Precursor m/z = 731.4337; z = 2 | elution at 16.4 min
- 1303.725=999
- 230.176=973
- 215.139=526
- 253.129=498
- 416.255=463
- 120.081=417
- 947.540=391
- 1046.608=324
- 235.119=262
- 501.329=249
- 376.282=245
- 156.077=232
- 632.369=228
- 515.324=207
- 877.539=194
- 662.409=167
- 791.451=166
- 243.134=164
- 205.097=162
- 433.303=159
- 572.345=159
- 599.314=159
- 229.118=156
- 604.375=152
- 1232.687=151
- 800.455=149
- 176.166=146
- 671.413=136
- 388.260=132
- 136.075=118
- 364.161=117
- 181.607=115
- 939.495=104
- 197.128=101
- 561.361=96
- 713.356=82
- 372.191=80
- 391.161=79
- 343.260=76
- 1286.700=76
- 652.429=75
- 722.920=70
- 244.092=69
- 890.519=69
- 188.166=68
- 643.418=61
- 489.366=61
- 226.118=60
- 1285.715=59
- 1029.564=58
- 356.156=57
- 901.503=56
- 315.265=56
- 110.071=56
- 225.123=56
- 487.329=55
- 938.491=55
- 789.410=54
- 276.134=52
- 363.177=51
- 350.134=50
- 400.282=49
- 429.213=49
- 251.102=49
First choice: (+229.16)-WVGVETQGK(+229.16)
Confidence: secure
Lower-ranked matches: none found
PTMs: a TMT 6/10/11-plex tag on the N-terminus and a TMT 6/10/11-plex tag on K9
Calculated monoisotopic mass: 1460.8393 Da
Mass error: +9.3 ppm
Matched intensity: 29%
Cleavages seen: 8 of 8
Protein's organism: Escherichia coli
Precursor neutral mass: 1460.853 Da
Order taken from the database: none
Interpreted peaks:
| m/z | ion |
|---|---|
| 376.282 | y1 |
| 388.260 | a1 |
| 416.255 | b1 |
| 433.303 | y2 |
| 487.329 | a2 |
| 515.324 | b2 |
| 561.361 | y3 |
| 572.345 | b3 |
| 643.418 | a4 |
| 662.409 | y4 |
| 671.413 | b4 |
| 722.920 | p-17(2+) |
| 791.451 | y5 |
| 800.455 | b5 |
| 890.519 | y6 |
| 901.503 | b6 |
| 947.540 | y7 |
| 1029.564 | b7 |
| 1046.608 | y8 |

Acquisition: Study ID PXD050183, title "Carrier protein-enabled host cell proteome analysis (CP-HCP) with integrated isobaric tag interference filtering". This one is from Escherichia coli. Sample conditions: strain: DH5-alpha; material: cell lysate digest; medium: LB broth. Protein digestion was performed with trypsin. MS instrument: Orbitrap Fusion | fragmentation: HCD.